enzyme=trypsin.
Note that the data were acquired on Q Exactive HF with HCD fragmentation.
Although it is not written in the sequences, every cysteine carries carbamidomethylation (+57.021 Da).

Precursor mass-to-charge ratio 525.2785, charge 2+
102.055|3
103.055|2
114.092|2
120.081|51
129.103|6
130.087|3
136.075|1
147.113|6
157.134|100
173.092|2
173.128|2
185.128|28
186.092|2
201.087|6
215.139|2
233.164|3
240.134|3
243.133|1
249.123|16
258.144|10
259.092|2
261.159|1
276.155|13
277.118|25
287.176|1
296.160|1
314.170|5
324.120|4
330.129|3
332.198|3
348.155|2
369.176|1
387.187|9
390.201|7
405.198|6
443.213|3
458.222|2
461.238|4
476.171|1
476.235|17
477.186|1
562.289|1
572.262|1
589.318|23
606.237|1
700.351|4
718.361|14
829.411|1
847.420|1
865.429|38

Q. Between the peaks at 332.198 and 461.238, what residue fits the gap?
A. The gap is 129.040, which matches glutamate (E), residue mass 129.043.

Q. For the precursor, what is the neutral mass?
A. 1048.542 Da, the result of (m/z minus 1.00728) times 2.

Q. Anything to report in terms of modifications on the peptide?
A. No modifications to list.

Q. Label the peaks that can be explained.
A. 147.11 = y1; 276.16 = y2; 405.20 = y3; 476.24 = y4; 589.32 = y5; 718.36 = y6; 865.43 = y7; 185.13 = b2; 332.20 = b3; 461.24 = b4; 129.10 = y1-H2O; 130.09 = y1-NH3; 258.14 = y2-H2O; 387.19 = y3-H2O; 458.22 = y4-H2O; 700.35 = y6-H2O; 847.42 = y7-H2O; 157.13 = a2; 173.09 = int. AE-CO; 201.09 = int. AE; 215.14 = int. EI-CO; 233.16 = int. IF-CO; 243.13 = int. EI; 249.12 = int. FE-CO; 259.09 = int. EE; 261.16 = int. IF; 277.12 = int. FE; 296.16 = int. EIA-H2O; 314.17 = int. EIA; 330.13 = int. AEE; 390.20 = int. IFE; 443.21 = int. EIAE; 102.06 = imm(E); 120.08 = imm(F)

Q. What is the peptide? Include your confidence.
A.
  AIFEIAEEK | very high